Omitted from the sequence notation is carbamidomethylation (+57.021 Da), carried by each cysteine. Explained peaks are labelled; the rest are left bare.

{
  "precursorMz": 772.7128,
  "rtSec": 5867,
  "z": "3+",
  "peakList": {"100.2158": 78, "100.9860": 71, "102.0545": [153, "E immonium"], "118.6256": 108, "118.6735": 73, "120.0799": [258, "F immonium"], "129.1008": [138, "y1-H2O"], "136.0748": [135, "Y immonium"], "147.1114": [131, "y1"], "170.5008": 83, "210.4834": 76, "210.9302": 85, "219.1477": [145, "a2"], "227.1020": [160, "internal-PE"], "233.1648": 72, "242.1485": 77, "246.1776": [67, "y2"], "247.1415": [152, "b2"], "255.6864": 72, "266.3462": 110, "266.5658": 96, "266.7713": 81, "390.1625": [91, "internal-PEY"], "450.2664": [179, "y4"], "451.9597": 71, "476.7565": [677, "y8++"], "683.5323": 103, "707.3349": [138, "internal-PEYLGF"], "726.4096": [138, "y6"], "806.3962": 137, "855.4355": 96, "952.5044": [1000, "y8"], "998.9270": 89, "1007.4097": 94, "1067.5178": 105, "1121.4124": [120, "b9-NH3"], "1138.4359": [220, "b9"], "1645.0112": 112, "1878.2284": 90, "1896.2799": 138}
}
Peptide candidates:
1. VFIMDNCEELIPEYLGFVK (90%)
Mods: only the fixed ones | Chemical formula: C107H162N22O31S2 | Share of listed intensity explained: 65% | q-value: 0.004 | Source protein: Histidine kinase/HSP90-like ATPase domain-containing protein (AXG93_4689s1050, A0A176WK91) | Residues: 343-361 | Protein's organism: Marchantia polymorpha | Residues whose order the peaks leave open: V1-F2, I3-E9, P12-E13, Y14-L15, G16-F17

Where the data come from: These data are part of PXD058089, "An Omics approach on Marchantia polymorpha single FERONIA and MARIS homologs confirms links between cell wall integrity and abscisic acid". The origin of the sample is Marchantia polymorpha. Sample conditions: run type: fraction series; material: thallus with rhizoids; pooled conditions: Tak-1, Tak-2, Mpfer-1, Mpmri-1; extract: strong cation exchange fractionation; fraction: SCX fraction 6. Cleaved with trypsin. Precursors were fragmented using HCD; instrument: Q Exactive Plus.